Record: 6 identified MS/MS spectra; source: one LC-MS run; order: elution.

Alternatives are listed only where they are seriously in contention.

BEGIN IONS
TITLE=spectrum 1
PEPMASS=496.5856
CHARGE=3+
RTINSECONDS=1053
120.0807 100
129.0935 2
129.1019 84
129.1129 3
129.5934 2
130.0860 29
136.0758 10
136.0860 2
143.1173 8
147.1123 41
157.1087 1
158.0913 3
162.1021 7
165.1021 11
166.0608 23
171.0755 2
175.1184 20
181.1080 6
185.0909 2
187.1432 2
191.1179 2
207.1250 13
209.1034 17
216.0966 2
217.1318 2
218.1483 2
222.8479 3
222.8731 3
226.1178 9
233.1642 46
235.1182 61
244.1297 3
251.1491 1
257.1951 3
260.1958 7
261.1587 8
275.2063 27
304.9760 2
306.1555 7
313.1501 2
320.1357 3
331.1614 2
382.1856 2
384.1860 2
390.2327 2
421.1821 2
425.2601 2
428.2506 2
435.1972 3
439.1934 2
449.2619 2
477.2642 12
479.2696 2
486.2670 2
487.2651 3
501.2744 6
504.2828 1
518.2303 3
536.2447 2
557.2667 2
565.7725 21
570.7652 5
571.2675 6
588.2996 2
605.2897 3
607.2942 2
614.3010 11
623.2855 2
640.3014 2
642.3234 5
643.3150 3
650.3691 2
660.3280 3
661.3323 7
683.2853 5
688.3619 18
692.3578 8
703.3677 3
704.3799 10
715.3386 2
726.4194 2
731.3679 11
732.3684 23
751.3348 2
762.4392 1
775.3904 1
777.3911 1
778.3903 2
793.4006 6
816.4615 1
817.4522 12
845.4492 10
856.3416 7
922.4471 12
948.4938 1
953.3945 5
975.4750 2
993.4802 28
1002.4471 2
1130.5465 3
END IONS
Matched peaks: 147.1123 [y1+] | 275.2063 [y2+] | 390.2327 [y3+] | 477.2642 [y4+] | 692.3578 [y6+] | 793.4006 [y7+] | 922.4471 [y8+] | 993.4802 [y9+] | 1130.5465 [y10+] | 565.7725 [y10++] | 614.3010 [y11++] | 261.1587 [b2+] | 129.1019 [y1-H2O+] | 130.0860 [y1-NH3+] | 257.1951 [y2-H2O+] | 129.5934 [y2-NH3++] | 588.2996 [y5-NH3+] | 775.3904 [y7-H2O+] | 975.4750 [y9-H2O+] | 605.2897 [y11-H2O++] | 778.3903 [b7-H2O+] | 233.1642 [a2+] | 181.1080 [int(HA-CO)] | 207.1250 [int(PH-CO)] | 209.1034 [int(HA)] | 216.0966 [int(SQ)] | 235.1182 [int(PH)] | 244.1297 [int(DK)] | 306.1555 [int(PHA)] | 313.1501 [int(SDK-H2O)] | 331.1614 [int(SDK)] | 382.1856 [int(FPH)] | 435.1972 [int(PHAE)] | 439.1934 [int(HAET)] | 536.2447 [int(PHAET)] | 120.0807 [imm F]
Suggested sequence: IFPHAETSQSDKK [almost certain]
Precursor mass error: -4.5 ppm; Share of listed intensity explained: 65%; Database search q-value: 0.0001; Order not fixed by the main ion series: I1-F2, S8-Q9

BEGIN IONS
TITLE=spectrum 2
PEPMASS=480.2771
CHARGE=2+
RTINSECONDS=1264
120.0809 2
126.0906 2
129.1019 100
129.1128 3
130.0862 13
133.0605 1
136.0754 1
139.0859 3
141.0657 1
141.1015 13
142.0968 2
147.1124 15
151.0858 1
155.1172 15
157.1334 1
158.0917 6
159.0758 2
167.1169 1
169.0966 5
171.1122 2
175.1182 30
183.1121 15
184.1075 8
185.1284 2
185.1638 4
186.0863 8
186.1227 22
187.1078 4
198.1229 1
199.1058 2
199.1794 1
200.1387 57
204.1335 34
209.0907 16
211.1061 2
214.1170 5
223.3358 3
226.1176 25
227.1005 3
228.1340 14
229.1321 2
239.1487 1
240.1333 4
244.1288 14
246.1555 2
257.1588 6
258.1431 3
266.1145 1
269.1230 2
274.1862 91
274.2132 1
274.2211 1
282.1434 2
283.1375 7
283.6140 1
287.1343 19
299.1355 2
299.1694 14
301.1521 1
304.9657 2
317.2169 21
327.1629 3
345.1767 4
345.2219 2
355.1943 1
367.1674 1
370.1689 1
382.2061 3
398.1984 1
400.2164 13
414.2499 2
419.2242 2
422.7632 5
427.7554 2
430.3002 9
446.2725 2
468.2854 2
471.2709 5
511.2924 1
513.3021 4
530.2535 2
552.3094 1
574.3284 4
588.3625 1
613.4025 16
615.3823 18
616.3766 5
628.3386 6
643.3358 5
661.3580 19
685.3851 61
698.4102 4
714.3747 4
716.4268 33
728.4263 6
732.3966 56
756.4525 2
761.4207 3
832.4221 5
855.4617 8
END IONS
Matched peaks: 147.1124 [y1+] | 204.1335 [y2+] | 317.2169 [y3+] | 430.3002 [y4+] | 615.3823 [y6+] | 716.4268 [y7+] | 422.7632 [y8++] | 244.1288 [b2+] | 345.1767 [b3+] | 530.2535 [b5+] | 643.3358 [b6+] | 129.1019 [y1-H2O+] | 130.0862 [y1-NH3+] | 186.1227 [y2-H2O+] | 187.1078 [y2-NH3+] | 698.4102 [y7-H2O+] | 414.2499 [y8-NH3++] | 226.1176 [b2-H2O+] | 227.1005 [b2-NH3+] | 327.1629 [b3-H2O+] | 471.2709 [precursor-H2O++] | 269.1230 [int(TGQ-H2O)] | 287.1343 [int(TGQ)] | 299.1694 [int(GQL)] | 400.2164 [int(TGQL)]
Suggested sequence: DKTGQLLGK [almost certain]
Precursor mass error: -5.3 ppm; Share of listed intensity explained: 40%; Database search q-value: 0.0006; Order not fixed by the main ion series: G4-Q5

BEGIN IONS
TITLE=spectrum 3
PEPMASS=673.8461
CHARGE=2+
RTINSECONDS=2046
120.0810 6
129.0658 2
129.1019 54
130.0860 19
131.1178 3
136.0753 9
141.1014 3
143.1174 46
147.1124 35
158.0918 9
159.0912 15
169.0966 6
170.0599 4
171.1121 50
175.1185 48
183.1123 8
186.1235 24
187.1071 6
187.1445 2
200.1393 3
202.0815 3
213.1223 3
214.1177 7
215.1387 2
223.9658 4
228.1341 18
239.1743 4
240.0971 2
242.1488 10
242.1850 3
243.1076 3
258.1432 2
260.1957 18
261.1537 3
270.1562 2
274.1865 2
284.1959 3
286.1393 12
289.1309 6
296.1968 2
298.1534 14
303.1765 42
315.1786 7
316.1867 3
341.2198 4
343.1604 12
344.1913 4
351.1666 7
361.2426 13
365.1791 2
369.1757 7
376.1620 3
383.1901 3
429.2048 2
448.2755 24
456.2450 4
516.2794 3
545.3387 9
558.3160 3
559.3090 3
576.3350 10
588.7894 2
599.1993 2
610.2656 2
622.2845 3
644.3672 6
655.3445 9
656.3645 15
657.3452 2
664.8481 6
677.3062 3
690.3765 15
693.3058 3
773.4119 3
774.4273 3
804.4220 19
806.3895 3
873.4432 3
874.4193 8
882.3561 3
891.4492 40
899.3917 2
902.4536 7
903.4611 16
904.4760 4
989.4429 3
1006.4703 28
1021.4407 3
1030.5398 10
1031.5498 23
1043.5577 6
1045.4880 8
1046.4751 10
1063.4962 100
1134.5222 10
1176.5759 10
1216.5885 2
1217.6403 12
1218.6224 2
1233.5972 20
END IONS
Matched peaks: 147.1124 [y1+] | 260.1957 [y2+] | 361.2426 [y3+] | 448.2755 [y4+] | 576.3350 [y5+] | 690.3765 [y6+] | 804.4220 [y7+] | 891.4492 [y8+] | 1006.4703 [y9+] | 1063.4962 [y10+] | 1176.5759 [y11+] | 588.7894 [y11++] | 1233.5972 [y12+] | 171.1121 [b2+] | 284.1959 [b3+] | 341.2198 [b4+] | 456.2450 [b5+] | 129.1019 [y1-H2O+] | 130.0860 [y1-NH3+] | 242.1850 [y2-H2O+] | 558.3160 [y5-H2O+] | 559.3090 [y5-NH3+] | 873.4432 [y8-H2O+] | 874.4193 [y8-NH3+] | 989.4429 [y9-NH3+] | 1045.4880 [y10-H2O+] | 1046.4751 [y10-NH3+] | 1216.5885 [y12-NH3+] | 143.1174 [a2+] | 664.8481 [precursor-H2O++] | 187.1445 [int(TL-CO)] | 202.0815 [int(SN)] | 215.1387 [int(TL)] | 228.1341 [int(GLG)] | 243.1076 [int(NQ)] | 286.1393 [int(LGD)] | 343.1604 [int(GLGD)]
Suggested sequence: LGLGDSNNQSTLK [almost certain]
Precursor mass error: -4.5 ppm; Share of listed intensity explained: 58%; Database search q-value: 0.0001; Order not fixed by the main ion series: none

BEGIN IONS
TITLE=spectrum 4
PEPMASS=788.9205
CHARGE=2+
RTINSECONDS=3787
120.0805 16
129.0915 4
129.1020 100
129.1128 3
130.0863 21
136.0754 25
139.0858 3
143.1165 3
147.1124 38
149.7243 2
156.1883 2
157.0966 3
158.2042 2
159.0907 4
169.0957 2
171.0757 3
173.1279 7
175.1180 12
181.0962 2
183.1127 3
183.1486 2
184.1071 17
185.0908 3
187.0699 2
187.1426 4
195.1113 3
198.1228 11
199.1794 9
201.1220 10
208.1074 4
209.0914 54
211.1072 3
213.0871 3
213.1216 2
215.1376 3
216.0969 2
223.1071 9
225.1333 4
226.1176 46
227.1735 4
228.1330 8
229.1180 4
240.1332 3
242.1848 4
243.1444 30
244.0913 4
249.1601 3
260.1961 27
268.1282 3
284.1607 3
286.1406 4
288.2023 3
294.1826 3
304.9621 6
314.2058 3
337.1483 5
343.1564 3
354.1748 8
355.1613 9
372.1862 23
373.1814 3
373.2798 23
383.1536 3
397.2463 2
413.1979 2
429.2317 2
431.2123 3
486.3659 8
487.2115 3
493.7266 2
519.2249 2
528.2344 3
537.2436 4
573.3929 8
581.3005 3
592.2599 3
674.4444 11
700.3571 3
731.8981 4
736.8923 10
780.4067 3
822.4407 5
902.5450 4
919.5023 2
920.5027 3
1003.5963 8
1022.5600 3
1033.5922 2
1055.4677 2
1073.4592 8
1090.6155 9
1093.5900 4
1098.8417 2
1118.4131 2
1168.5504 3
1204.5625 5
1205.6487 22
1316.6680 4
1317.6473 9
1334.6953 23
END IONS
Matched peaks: 147.1124 [y1+] | 260.1961 [y2+] | 373.2798 [y3+] | 486.3659 [y4+] | 573.3929 [y5+] | 674.4444 [y6+] | 902.5450 [y8+] | 1003.5963 [y9+] | 1090.6155 [y10+] | 1205.6487 [y11+] | 1334.6953 [y12+] | 731.8981 [y13++] | 243.1444 [b2+] | 372.1862 [b3+] | 487.2115 [b4+] | 1204.5625 [b11+] | 1317.6473 [b12+] | 129.1020 [y1-H2O+] | 130.0863 [y1-NH3+] | 242.1848 [y2-H2O+] | 1316.6680 [y12-H2O+] | 225.1333 [b2-H2O+] | 226.1176 [b2-NH3+] | 354.1748 [b3-H2O+] | 355.1613 [b3-NH3+] | 493.7266 [b9-H2O++] | 1073.4592 [b10-H2O+] | 537.2436 [b10-H2O++] | 780.4067 [precursor-NH3++] | 173.1279 [int(SI-CO)] | 183.1127 [int(SI-H2O)] | 187.1426 [int(IT-CO)] | 199.1794 [int(IL-CO)] | 201.1220 [int(SI)] | 215.1376 [int(IT)] | 227.1735 [int(IL)] | 229.1180 [int(DI)] | 314.2058 [int(SIL)] | 431.2123 [int(TDIT)]
Suggested sequence: NKEDSTDITSILLK [almost certain]
Precursor mass error: -5.8 ppm; Share of listed intensity explained: 62%; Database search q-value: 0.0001; Order not fixed by the main ion series: D7-I8

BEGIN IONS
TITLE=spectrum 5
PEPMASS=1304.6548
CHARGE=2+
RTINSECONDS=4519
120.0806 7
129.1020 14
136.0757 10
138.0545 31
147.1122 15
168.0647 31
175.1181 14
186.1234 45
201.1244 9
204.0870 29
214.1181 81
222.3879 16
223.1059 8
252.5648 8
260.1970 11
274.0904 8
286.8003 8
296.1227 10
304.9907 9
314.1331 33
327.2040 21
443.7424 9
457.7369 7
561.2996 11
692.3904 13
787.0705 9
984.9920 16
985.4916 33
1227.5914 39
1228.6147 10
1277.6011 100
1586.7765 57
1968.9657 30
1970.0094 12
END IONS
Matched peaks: 147.1122 [y1+] | 260.1970 [y2+] | 561.2996 [y4+] | 1277.6011 [y11+] | 1586.7765 [y14+] | 1968.9657 [y18+] | 984.9920 [y18++] | 214.1181 [b2+] | 327.2040 [b3+] | 129.1020 [y1-H2O+] | 186.1234 [a2+] | 296.1227 [int(PDT-H2O)] | 314.1331 [int(PDT)] | 985.4916 [y18++ iso1]
Suggested sequence: NVIPDTPPSTPLVPSQTSSEWDIK [highly likely]
Precursor mass error: -4.5 ppm; Share of listed intensity explained: 63%; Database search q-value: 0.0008; Order not fixed by the main ion series: N1-V2, P4-T6, P7-T10, P11-V13, P14-E20, W21-D22

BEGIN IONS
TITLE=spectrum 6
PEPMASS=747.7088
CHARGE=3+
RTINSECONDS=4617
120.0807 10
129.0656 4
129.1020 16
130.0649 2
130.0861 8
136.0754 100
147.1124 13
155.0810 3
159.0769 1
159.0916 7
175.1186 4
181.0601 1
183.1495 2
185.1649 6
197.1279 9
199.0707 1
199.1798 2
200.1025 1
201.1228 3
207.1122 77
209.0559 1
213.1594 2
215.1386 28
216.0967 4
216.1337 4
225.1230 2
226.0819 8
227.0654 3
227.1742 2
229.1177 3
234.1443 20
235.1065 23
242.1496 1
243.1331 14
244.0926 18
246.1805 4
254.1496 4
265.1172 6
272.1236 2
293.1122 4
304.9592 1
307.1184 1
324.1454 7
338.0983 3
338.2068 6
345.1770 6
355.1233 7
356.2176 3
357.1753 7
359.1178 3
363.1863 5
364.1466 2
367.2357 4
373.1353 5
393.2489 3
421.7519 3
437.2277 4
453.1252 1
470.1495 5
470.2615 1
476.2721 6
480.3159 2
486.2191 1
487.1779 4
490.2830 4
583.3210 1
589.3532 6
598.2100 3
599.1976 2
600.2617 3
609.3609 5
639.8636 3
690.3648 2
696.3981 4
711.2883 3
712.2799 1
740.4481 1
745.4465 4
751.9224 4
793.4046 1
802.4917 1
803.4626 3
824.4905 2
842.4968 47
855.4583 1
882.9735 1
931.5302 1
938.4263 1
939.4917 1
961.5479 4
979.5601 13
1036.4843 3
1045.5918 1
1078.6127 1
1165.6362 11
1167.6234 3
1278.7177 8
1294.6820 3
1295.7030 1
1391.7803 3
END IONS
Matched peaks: 147.1124 [y1+] | 234.1443 [y2+] | 363.1863 [y3+] | 476.2721 [y4+] | 589.3532 [y5+] | 745.4465 [y7+] | 842.4968 [y8+] | 421.7519 [y8++] | 979.5601 [y9+] | 490.2830 [y9++] | 1165.6362 [y10+] | 583.3210 [y10++] | 1278.7177 [y11+] | 639.8636 [y11++] | 696.3981 [y12++] | 939.4917 [y16++] | 235.1065 [b2+] | 364.1466 [b3+] | 129.1020 [y1-H2O+] | 130.0861 [y1-NH3+] | 216.1337 [y2-H2O+] | 345.1770 [y3-H2O+] | 824.4905 [y8-H2O+] | 961.5479 [y9-H2O+] | 751.9224 [y13-NH3++] | 207.1122 [a2+] | 155.0810 [int(PG)] | 185.1649 [int(VL-CO)] | 199.1798 [int(LL-CO)] | 213.1594 [int(VL)] | 215.1386 [int(LE-CO)] | 216.0967 [int(EN-CO)] | 225.1230 [int(LE-H2O)] | 226.0819 [int(EN-H2O)] | 227.1742 [int(LL)] | 242.1496 [int(QL)] | 243.1331 [int(LE)] | 244.0926 [int(EN)] | 254.1496 [int(PGV)] | 265.1172 [int(YE-CO)] | 293.1122 [int(YE)] | 324.1454 [int(WH)] | 338.2068 [int(LLE-H2O)] | 355.1233 [int(ENE-H2O)] | 356.2176 [int(LLE)] | 357.1753 [int(DQL)] | 359.1178 [int(NED)] | 367.2357 [int(PGVL)] | 373.1353 [int(ENE)] | 437.2277 [int(LWH)] | 470.2615 [int(DQLL)] | 480.3159 [int(PGVLL)] | 486.2191 [int(EDQL)] | 487.1779 [int(NEDQ)] | 609.3609 [int(PGVLLE)] | 136.0754 [imm Y] | 159.0916 [imm W]
Suggested sequence: AYENEDQLLWHPGVLLESK [almost certain]
Precursor mass error: -3.0 ppm; Share of listed intensity explained: 84%; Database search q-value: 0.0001; Order not fixed by the main ion series: A1-Y2, N4-Q7, G13-V14

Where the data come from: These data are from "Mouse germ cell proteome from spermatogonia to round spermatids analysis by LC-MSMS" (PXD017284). Sample organism: Mus musculus. The sample: material: male germ cells; fraction: fraction 2. Protein cleavage by trypsin. Instrument: Q Exactive HF, HCD.